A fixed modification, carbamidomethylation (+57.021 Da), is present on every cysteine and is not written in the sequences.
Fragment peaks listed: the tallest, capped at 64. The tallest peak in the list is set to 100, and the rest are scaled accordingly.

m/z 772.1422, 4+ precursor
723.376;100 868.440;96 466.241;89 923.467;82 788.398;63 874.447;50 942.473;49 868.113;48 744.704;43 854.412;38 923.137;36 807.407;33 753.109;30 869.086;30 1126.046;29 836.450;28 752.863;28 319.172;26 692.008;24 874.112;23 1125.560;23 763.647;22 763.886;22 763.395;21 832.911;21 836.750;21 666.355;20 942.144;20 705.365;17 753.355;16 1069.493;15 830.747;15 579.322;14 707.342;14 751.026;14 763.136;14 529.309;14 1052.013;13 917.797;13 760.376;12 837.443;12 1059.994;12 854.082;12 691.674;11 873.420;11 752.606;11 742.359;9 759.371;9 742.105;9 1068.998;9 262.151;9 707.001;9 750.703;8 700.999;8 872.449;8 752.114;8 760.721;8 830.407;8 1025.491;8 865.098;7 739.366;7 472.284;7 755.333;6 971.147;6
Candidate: ATSTRECPSRPPQPVPNSSSLLGSLFGSR, good
Mods: only the fixed ones; Calculated mass: 3084.5411 Da; Precursor mass error: -0.4 ppm; Explained intensity: 51%
What each peak is:
ion	m/z
y2	262.151
y3	319.172
y4	466.241
y5	579.322
y6	666.355
y7	723.376
y8	836.450
b15++	832.911
b19++	1025.491
b20++	1068.998
b21++	1125.560
b21+++	750.703
b22+++	788.398
b23+++	807.407
b25+++	874.112
b26+++	923.137
b27+++	942.144
b28+++	971.147
y7-H2O	705.365
b20-H2O++	1059.994
b25+++ iso1	874.447
b26+++ iso1	923.467
b27+++ iso1	942.473
b20++ iso1	1069.493

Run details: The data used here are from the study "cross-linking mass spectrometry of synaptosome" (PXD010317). organism=Mus musculus. Conditions of this sample: run type: fraction series; strain: C57BL/6; material: hippocampus; extract: synaptosome fraction; treatment: DSSO cross-linking; fraction: SCX fraction 17. Proteolytic enzyme: trypsin. Spectra were recorded on LTQ Orbitrap Elite using CID fragmentation.